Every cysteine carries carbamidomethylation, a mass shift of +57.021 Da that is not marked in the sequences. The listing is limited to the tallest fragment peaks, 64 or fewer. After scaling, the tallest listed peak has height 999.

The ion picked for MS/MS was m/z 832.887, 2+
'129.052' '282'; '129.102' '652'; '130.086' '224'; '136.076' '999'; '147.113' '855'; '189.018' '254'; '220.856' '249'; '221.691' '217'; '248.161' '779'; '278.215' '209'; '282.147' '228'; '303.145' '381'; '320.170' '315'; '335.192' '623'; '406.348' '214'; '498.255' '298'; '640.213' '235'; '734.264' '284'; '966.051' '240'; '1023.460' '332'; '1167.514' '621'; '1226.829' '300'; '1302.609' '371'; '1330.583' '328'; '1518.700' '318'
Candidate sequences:
1. YRTGPGNYNSGYSTK	strong
Mods: none | Calculated monoisotopic mass: 1663.7590 Da | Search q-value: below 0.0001 | Protein: Uncharacterized protein (LtaPh_1507700, A0A640KDV4) | Residues: 56-70 | Neutral mass: 1663.759 Da | Residues the ladder does not order: Y1-R2, T3-N9, S10-G11
Peak annotations:
'129.052' '282' <n/a>; '129.102' '652' <y1-H2O>; '130.086' '224' <y1-NH3>; '136.076' '999' <imm(Y)>; '147.113' '855' <y1>; '189.018' '254' <n/a>; '220.856' '249' <n/a>; '221.691' '217' <n/a>; '248.161' '779' <y2>; '278.215' '209' <n/a>; '282.147' '228' <n/a>; '303.145' '381' <b2-NH3>; '320.170' '315' <b2>; '335.192' '623' <y3>; '406.348' '214' <n/a>; '498.255' '298' <y4>; '640.213' '235' <n/a>; '734.264' '284' <n/a>; '966.051' '240' <n/a>; '1023.460' '332' <b9>; '1167.514' '621' <b11>; '1226.829' '300' <n/a>; '1302.609' '371' <n/a>; '1330.583' '328' <b12>; '1518.700' '318' <n/a>

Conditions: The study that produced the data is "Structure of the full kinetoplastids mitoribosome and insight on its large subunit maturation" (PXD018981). The study's record names Leishmania tarentolae and Trypanosoma cruzi cruzi. Proteins were digested with trypsin. Run on Q Exactive.